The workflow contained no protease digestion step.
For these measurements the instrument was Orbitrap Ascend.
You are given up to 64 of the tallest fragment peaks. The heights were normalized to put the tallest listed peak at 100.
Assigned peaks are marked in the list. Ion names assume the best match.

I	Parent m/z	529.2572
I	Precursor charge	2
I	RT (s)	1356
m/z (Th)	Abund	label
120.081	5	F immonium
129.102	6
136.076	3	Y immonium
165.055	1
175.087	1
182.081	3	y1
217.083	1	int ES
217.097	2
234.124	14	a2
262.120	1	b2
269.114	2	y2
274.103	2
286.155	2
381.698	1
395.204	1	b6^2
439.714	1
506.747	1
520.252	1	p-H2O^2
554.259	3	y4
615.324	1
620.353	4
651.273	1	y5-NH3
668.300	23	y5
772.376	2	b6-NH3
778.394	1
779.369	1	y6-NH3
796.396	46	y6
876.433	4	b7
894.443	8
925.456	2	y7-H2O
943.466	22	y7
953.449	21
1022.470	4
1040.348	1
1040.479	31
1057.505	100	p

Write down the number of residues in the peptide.
Length: 8 residues.

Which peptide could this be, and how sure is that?
* NFKNRESY (prob. 99%)